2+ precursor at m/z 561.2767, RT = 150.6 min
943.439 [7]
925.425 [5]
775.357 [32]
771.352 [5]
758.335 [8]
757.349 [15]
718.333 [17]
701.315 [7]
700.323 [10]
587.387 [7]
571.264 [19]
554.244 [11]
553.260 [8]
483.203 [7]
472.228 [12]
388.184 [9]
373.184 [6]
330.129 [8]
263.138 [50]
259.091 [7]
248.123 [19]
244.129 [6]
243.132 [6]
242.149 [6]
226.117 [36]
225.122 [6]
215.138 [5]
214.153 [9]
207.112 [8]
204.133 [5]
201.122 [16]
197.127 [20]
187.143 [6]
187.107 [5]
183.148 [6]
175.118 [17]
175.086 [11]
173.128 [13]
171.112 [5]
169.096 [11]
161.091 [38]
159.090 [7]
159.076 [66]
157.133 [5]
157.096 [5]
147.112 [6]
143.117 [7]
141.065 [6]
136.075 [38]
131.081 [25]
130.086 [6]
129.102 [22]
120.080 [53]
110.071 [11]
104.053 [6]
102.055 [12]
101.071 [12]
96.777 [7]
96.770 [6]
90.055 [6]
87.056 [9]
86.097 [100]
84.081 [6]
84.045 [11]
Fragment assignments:
y(1) 90.055
y(2) 161.091
y(3) 248.123
b(2) 242.149
b(5) 571.264
b(6) 718.333
b(7) 775.357
b(2)-NH3 225.122
b(4)-NH3 483.203
b(5)-H2O 553.260
b(5)-NH3 554.244
b(6)-H2O 700.323
b(6)-NH3 701.315
b(7)-H2O 757.349
b(7)-NH3 758.335
b(9)-H2O 943.439
a(1) 101.071
a(2) 214.153
int GV-CO 129.102
int SA-CO 131.081
int SA-H2O 141.065
int GV 157.096
int SA 159.076
int VS-H2O 169.096
int VS 187.107
int IE-CO 215.138
int GVS-H2O 226.117
int IE 243.132
int GVS 244.129
int EE 259.091
int EEA 330.129
imm. E-H2O 84.045
imm. L/I 86.097
imm. E 102.055
imm. F 120.080
Proposed peptide: QIEEAFGVSAA 99%
Mods: none; Chemical formula: C49H76N12O18; Intensity explained: 66%; Backbone bonds with an ion: 7 of 10; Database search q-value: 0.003; Observed mass: 1120.539 Da; Order not fixed by the main ion series: Q1-I2, E3-A5

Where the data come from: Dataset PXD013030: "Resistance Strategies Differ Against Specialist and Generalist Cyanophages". Conditions of this sample: organism: Synechococcus; treatment: cyanophage infection. The sample was digested using trypsin. Acquisition details: instrument Q Exactive, fragmentation HCD.